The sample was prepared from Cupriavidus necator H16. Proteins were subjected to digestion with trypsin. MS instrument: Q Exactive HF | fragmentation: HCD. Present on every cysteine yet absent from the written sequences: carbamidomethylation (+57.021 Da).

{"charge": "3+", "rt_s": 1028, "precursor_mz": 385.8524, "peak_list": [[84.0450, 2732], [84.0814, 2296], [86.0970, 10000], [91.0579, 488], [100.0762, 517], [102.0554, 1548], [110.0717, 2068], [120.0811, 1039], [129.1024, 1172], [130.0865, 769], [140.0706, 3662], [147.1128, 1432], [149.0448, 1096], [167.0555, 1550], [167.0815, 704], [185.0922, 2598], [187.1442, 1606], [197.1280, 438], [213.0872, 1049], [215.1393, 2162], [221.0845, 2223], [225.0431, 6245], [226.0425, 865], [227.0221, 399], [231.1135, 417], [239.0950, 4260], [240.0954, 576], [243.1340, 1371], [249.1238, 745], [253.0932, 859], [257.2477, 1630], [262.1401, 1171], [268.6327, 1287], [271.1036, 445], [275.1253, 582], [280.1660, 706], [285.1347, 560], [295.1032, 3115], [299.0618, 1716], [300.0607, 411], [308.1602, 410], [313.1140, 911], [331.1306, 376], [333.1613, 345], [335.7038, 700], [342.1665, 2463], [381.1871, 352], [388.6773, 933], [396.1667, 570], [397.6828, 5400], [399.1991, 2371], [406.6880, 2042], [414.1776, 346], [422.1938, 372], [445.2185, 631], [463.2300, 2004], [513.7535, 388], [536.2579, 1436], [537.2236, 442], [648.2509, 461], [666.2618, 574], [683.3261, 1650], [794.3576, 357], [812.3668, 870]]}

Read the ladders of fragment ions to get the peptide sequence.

Precursor m/z = 385.8524, charge = 3+, neutral mass = 1154.535 Da.

The y-ion series, read from the C-terminus, with a start of 19.018 (water plus a proton):
y1 147.1128: +128.0950 = K
y2 262.1401: +115.0273 = D
y3 399.1991: +137.0590 = H
y4 536.2579: +137.0588 = H
y5 683.3261: +147.0682 = F
y6 812.3668: +129.0407 = E
Last y ion to MH+: 343.18 = a gap, not read here

What the steps support is [343.18]EFHHDK; they leave the rest open.

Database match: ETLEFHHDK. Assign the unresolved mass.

343.18 Da is ETL, whose residues add up to 343.174.
Total: 1154.536 Da calculated, 1154.535 Da from the precursor.

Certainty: high
Matched peaks: 84.05 [immonium E-H2O] | 84.08 [immonium K-NH3] | 86.10 [immonium L/I] | 102.06 [a1] | 110.07 [immonium H] | 120.08 [immonium F] | 129.10 [y1-H2O] | 130.09 [y1-NH3] | 147.11 [y1] | 187.14 [int TL-CO] | 197.13 [int TL-H2O] | 213.09 [b2-H2O] | 215.14 [int TL] | 243.13 [int LE] | 253.09 [int HD] | 262.14 [y2] | 268.63 [y4++] | 275.13 [int HH] | 285.13 [int FH] | 333.16 [y5-H2O++] | 342.17 [y5++] | 381.19 [y3-H2O] | 396.17 [int EFH-H2O] | 397.68 [y6-H2O++] | 399.20 [y3] | 406.69 [y6++] | 414.18 [int EFH] | 422.19 [int FHH] | 463.23 [y7++] | 513.75 [y8++] | 536.26 [y4] | 537.22 [int FHHD] | 683.33 [y5] | 794.36 [y6-H2O] | 812.37 [y6]